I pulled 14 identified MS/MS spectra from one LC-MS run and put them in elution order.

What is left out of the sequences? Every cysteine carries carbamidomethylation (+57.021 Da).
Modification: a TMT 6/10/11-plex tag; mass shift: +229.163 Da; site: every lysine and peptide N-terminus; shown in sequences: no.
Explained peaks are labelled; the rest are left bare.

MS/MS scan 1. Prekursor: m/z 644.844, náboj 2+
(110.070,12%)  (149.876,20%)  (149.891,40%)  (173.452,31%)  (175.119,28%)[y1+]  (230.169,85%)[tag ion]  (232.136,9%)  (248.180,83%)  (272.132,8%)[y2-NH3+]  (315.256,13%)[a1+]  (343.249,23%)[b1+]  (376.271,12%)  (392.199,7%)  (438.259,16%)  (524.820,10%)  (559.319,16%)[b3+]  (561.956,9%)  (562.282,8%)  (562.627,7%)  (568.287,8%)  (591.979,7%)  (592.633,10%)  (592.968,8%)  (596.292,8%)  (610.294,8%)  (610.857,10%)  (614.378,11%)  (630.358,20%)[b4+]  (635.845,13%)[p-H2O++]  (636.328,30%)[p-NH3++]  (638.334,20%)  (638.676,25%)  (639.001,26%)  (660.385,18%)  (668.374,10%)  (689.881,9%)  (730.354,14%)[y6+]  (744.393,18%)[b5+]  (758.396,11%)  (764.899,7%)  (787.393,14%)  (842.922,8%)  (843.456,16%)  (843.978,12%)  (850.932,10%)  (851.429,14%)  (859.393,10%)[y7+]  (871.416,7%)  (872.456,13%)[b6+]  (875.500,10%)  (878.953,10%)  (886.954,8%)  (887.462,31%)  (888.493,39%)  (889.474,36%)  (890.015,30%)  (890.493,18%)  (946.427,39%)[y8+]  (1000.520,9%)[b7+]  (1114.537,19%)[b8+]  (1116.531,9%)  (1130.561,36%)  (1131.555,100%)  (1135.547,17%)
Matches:
1. LSEANQQNR, secure
Formula: C49[13C]4H90N17[15N]O19; Bond coverage: 8 of 8

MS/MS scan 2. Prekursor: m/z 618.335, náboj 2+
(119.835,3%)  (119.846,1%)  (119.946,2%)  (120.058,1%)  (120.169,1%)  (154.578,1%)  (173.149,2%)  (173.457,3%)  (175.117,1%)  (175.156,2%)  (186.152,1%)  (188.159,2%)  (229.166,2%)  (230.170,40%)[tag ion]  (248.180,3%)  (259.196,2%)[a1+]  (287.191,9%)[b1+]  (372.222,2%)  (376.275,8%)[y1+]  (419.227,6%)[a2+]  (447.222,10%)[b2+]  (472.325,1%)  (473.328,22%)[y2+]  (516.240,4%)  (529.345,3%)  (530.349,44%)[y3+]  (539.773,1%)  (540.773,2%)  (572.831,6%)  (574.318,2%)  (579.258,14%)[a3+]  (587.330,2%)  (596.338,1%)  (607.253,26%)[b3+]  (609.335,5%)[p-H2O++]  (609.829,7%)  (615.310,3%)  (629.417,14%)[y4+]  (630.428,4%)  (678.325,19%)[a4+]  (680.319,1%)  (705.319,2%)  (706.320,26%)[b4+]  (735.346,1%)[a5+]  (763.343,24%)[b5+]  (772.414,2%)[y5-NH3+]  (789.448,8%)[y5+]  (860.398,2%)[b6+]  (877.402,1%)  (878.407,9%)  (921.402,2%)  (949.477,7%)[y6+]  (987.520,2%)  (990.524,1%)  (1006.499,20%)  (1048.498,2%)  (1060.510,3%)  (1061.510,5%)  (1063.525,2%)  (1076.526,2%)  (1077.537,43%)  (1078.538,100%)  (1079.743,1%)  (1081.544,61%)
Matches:
1. GCCVGPK, secure
Formula: C46[13C]8H92N12[15N]2O14S2; Bond coverage: 6 of 6

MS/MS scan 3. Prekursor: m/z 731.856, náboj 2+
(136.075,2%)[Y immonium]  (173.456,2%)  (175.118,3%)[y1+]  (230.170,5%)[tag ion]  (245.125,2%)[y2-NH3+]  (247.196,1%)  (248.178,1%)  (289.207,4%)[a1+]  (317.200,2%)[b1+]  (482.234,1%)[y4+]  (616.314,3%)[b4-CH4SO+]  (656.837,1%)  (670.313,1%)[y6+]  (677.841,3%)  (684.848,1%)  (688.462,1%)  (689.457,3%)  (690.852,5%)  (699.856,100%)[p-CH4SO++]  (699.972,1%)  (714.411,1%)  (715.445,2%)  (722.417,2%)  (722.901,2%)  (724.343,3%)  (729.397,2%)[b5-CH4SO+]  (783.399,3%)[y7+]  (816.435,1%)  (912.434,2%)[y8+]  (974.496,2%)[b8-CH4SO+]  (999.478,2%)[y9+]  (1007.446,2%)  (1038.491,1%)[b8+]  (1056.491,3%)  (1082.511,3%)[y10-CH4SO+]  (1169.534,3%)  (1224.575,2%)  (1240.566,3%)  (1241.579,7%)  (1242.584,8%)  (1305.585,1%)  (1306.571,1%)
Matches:
1. SM(+15.99)SELSTGYSR, probable
Formula: C57[13C]4H100N15[15N]O23S; Bond coverage: 8 of 10

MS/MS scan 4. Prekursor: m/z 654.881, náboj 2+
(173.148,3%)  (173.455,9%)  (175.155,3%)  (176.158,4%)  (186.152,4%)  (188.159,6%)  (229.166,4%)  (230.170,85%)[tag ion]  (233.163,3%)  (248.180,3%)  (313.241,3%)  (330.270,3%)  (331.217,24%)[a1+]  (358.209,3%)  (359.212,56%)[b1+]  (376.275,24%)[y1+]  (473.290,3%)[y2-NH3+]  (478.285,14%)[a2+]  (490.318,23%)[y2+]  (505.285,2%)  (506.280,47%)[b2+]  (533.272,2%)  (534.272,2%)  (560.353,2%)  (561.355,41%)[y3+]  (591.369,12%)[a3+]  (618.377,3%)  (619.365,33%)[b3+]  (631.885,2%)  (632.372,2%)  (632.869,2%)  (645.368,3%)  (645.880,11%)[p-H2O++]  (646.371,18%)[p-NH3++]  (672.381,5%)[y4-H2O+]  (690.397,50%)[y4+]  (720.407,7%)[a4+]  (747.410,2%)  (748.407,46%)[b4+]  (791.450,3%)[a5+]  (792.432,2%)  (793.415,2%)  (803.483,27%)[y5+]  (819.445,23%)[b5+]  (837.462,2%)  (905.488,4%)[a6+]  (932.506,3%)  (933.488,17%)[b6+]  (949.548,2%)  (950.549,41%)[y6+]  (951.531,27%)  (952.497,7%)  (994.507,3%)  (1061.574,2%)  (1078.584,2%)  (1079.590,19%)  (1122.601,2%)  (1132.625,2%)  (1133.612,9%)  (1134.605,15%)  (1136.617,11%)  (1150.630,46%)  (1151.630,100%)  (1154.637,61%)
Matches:
1. EFIEANK, secure
Formula: C54[13C]8H99N11[15N]2O17; Bond coverage: 6 of 6

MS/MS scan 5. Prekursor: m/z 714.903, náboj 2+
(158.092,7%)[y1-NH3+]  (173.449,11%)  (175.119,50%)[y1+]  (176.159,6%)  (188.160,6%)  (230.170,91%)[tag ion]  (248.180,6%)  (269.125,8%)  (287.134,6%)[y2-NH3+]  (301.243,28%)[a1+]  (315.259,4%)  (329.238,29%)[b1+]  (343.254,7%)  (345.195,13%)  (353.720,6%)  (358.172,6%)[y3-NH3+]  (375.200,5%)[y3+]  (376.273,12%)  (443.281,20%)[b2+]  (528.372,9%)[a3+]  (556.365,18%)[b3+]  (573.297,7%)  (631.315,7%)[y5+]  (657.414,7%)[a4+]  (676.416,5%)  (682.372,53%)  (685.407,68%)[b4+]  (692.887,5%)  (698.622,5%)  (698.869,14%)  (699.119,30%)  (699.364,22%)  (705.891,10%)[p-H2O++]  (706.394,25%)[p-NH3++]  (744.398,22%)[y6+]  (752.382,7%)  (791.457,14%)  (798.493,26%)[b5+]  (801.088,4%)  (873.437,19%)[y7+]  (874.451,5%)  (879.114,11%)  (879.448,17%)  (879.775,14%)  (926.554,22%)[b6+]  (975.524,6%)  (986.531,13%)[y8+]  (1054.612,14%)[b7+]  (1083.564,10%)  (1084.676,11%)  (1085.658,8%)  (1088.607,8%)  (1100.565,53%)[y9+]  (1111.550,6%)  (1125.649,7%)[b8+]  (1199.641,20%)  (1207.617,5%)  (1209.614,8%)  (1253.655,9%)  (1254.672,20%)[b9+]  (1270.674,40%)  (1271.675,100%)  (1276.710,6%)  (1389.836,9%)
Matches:
1. VNLEIQQAER, secure
Formula: C58[13C]4H106N17[15N]O20; Bond coverage: 9 of 9

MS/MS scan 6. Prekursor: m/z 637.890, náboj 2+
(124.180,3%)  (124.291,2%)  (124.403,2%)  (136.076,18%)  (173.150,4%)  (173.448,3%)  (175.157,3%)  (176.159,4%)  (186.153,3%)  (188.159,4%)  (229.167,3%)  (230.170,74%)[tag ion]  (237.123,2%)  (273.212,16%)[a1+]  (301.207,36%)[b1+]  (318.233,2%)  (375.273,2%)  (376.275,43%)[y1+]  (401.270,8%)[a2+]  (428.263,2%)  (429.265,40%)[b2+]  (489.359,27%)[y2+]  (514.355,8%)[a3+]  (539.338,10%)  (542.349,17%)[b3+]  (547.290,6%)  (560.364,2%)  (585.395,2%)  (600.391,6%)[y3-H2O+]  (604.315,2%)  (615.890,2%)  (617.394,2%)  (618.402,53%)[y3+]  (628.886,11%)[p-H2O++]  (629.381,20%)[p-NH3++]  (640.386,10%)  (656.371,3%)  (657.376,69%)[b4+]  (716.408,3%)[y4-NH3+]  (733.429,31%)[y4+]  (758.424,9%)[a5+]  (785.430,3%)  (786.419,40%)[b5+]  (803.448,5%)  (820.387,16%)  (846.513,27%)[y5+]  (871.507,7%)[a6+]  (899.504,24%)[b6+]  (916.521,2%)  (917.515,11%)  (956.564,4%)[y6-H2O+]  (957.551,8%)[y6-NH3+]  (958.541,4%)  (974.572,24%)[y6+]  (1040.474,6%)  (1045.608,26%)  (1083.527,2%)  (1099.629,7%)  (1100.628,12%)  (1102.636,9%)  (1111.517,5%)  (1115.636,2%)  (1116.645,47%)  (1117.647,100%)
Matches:
1. AQLDELK, secure
Formula: C51[13C]8H101N11[15N]2O17; Bond coverage: 6 of 6

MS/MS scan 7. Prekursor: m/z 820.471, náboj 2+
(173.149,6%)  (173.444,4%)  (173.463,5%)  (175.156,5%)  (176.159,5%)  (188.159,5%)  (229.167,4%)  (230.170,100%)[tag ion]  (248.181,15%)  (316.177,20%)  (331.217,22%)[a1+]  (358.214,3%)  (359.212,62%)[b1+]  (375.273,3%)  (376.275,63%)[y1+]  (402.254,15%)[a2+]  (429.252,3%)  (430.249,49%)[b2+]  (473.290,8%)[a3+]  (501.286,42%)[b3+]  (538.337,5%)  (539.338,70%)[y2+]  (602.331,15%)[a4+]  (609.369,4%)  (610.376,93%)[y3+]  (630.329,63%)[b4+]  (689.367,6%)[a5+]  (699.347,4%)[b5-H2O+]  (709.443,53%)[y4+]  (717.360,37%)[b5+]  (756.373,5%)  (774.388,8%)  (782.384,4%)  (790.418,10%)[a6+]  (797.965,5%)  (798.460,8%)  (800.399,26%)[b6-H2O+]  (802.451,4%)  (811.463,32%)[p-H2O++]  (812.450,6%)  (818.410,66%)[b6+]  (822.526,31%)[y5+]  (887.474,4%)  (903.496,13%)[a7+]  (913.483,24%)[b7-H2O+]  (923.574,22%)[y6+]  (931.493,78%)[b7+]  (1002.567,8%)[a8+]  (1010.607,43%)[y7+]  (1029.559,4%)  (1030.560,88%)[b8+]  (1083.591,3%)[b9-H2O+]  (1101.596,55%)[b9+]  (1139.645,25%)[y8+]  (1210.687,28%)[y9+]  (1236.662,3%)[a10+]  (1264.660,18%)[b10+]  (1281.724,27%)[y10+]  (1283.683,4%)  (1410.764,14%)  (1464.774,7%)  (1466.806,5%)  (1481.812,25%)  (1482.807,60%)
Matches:
1. EAAESTLVAYK, secure
Formula: C68[13C]8H124N14[15N]2O23; Bond coverage: 10 of 10

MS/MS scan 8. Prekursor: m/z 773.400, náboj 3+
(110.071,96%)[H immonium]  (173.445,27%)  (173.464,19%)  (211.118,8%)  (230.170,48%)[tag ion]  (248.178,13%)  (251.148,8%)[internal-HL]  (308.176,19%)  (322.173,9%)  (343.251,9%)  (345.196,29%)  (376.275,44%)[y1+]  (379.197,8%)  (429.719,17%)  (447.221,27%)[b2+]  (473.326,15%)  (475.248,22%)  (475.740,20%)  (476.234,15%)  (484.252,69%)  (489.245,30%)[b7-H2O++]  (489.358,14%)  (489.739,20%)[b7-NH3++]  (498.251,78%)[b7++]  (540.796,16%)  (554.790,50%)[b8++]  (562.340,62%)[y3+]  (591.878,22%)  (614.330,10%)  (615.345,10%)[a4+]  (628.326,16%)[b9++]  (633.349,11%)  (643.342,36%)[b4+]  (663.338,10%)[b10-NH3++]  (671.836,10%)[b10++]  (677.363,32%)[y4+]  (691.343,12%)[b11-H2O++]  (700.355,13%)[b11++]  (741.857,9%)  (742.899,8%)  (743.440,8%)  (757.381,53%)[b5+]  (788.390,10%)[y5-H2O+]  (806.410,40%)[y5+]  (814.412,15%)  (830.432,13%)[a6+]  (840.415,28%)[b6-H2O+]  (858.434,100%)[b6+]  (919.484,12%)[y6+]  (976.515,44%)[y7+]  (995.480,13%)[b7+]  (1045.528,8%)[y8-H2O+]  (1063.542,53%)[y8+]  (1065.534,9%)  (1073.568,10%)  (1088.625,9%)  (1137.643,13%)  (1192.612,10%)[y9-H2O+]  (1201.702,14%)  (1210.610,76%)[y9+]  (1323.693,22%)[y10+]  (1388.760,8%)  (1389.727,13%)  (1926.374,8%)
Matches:
1. GCPVNTHLFSGIEDGEK, secure
Formula: C95[13C]8H162N24[15N]2O32S; Bond coverage: 13 of 16

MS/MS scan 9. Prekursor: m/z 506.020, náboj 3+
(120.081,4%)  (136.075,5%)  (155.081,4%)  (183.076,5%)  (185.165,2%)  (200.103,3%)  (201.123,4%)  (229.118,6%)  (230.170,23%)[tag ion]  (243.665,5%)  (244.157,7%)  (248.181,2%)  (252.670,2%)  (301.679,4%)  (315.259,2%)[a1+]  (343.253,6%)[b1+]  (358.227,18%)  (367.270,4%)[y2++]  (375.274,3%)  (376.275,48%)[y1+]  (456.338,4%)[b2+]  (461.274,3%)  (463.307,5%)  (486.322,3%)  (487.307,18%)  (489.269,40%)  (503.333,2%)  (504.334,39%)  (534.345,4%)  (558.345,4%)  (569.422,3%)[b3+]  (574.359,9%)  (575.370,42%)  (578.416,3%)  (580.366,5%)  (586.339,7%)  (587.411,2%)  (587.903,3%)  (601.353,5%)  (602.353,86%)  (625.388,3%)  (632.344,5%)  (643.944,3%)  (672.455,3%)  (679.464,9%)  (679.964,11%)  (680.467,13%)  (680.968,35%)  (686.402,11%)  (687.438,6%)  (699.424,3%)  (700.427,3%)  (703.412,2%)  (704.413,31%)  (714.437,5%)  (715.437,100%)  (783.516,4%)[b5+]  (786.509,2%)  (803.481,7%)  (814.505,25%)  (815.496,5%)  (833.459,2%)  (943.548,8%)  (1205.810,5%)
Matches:
1. LLLVDKK, probable
Formula: C63[13C]12H133N12[15N]3O16; Bond coverage: 5 of 6
Looks chimeric with: QMLLVEAQK/3 at m/z 506.64, with b2+ 489.27, y2+ 504.33, y3+ 575.37, b3+ 602.35, y4+ 704.41, b4+ 715.44, y5+ 803.48, b5+ 814.51, b6+ 943.55

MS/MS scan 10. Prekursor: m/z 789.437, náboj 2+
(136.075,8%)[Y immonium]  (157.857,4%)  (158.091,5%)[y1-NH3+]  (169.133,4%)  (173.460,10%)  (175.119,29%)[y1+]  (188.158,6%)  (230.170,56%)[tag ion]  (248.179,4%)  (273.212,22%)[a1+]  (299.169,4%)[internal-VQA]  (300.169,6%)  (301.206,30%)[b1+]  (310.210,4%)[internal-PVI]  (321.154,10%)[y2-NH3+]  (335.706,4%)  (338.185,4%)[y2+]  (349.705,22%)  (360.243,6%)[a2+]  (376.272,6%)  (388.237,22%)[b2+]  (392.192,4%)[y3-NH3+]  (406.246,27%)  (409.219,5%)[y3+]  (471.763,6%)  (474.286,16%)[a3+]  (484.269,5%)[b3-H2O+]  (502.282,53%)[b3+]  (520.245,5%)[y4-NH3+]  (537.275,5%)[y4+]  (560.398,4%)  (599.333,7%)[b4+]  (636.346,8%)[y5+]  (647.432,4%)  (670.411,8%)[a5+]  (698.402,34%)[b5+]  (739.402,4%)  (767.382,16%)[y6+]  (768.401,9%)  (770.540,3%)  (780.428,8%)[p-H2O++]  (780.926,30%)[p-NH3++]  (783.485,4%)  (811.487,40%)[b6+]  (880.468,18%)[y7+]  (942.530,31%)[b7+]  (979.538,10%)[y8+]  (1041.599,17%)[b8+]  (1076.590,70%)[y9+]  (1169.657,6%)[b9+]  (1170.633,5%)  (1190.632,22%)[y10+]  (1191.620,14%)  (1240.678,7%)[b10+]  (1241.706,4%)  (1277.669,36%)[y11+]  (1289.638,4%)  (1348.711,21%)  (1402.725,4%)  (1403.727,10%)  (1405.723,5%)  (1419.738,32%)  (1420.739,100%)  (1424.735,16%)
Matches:
1. ASNPVIMVQAYR, secure
Formula: C67[13C]4H117N18[15N]O19S; Bond coverage: 11 of 11

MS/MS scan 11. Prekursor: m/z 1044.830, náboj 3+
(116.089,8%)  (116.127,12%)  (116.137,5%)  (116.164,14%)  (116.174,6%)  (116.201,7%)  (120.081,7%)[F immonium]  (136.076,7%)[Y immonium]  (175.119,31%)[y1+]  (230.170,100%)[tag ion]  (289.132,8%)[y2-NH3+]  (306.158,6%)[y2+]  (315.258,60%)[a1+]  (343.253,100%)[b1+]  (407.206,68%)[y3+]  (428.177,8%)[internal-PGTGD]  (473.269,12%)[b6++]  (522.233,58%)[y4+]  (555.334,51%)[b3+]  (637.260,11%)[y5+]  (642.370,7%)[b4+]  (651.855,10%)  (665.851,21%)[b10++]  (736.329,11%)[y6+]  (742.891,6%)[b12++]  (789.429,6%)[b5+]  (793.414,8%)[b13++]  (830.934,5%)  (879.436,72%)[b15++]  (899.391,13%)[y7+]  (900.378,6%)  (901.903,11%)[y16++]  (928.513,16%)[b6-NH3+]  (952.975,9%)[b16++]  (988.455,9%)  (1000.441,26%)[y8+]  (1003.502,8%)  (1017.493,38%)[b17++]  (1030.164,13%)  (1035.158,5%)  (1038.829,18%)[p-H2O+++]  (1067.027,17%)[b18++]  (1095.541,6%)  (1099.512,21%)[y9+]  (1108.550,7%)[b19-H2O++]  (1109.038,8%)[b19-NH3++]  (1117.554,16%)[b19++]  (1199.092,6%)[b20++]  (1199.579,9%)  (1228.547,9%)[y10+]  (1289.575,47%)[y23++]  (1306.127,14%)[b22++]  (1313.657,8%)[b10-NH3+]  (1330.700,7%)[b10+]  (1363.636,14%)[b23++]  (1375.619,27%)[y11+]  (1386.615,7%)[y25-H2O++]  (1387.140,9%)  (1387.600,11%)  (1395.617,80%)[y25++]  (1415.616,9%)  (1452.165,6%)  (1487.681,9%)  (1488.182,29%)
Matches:
1. LPDSFRPSSNPGTGDFEVTYVDDTMR, secure
Formula: C133[13C]4H207N34[15N]O47S; Bond coverage: 19 of 25

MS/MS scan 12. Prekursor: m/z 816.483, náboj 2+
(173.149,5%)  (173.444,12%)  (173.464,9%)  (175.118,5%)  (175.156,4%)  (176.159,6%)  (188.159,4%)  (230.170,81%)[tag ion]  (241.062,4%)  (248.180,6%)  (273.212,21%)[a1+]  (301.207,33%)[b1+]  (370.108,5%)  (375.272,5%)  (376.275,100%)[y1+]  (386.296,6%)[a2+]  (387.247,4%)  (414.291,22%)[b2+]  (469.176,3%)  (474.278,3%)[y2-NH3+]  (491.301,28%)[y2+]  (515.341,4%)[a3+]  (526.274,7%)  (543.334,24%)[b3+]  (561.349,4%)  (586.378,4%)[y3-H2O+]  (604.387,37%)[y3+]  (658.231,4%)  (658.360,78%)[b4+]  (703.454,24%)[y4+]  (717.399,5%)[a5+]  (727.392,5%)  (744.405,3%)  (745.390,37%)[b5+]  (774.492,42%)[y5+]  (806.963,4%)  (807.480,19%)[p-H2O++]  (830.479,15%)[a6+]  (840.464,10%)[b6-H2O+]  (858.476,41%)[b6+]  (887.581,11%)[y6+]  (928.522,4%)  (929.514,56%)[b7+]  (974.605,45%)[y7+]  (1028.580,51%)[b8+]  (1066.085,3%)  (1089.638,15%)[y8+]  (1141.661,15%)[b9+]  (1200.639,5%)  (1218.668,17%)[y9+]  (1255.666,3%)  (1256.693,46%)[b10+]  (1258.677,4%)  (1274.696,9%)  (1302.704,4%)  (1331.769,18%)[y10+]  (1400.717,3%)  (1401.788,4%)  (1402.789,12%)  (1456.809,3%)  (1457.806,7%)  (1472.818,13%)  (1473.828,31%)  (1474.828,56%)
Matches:
1. ALEDSIAVLDK, secure
Formula: C67[13C]8H128N14[15N]2O23; Bond coverage: 10 of 10

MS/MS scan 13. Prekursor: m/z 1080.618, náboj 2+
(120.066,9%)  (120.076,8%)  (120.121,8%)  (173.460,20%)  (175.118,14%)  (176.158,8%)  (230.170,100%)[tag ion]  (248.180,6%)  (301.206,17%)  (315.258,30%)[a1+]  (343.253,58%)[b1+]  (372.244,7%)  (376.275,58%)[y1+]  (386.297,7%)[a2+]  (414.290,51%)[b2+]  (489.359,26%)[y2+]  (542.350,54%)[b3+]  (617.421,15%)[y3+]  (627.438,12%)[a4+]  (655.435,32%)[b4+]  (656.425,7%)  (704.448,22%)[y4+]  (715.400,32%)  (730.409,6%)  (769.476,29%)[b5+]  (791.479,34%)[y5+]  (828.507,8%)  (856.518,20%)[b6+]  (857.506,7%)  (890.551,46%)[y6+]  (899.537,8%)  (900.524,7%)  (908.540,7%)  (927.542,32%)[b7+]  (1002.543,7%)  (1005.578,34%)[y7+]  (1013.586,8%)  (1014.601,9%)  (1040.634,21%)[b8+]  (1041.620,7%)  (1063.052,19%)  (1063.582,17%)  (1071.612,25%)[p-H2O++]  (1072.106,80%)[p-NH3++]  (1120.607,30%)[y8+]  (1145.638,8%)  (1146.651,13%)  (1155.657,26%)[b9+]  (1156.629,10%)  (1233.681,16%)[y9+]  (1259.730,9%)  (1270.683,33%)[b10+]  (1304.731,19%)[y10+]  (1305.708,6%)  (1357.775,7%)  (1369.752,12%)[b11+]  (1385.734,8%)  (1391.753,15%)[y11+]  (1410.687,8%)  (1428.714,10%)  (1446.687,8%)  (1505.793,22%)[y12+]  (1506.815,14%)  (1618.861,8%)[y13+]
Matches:
1. IAQLNSAIDDVSSQLK, secure
Formula: C88[13C]8H164N22[15N]2O31; Bond coverage: 15 of 15

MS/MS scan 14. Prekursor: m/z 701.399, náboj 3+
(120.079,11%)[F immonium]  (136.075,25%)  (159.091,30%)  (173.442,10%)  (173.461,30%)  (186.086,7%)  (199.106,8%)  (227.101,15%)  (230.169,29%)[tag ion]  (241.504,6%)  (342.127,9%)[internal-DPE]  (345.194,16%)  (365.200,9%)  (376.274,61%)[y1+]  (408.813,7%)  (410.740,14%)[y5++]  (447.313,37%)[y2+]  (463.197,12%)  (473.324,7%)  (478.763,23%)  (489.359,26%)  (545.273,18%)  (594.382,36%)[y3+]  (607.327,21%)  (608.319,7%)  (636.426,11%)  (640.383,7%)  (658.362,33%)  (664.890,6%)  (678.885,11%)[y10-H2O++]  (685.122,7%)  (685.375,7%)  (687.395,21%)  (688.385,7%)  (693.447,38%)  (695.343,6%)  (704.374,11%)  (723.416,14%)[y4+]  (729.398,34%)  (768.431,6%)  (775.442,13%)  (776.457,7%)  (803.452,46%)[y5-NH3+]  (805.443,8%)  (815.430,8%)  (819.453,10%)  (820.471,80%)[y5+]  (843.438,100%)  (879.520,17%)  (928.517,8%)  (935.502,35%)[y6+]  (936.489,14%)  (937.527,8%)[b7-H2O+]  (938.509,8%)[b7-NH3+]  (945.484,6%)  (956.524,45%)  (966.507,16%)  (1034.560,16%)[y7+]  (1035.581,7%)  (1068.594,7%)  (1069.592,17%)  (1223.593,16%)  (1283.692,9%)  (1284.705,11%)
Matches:
1. NAELANLLVDPEFAK, secure
Formula: C90[13C]8H158N20[15N]2O28; Bond coverage: 7 of 14
Looks chimeric with: FTEPVYQEWGFLK/3 at m/z 701.38, with y2+ 489.36, b3+ 607.33, y3+ 636.43, y4+ 693.45, b4+ 704.37, y5+ 879.52, b6+ 966.51

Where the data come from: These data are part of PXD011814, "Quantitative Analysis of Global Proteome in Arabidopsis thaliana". The sample was obtained from Arabidopsis thaliana. Quantitative proteomics of Arabidopsis thaliana seedlings comparing the gr1 mutant with wild type. Samples were TMT 6-plex labelled, pooled and fractionated by high pH reverse-phase HPLC, so each run is one fraction of the mixed sample. Recorded for this sample: material: seedling. Cleavage enzyme: trypsin. MS2 spectra: HCD, acquired on Q Exactive.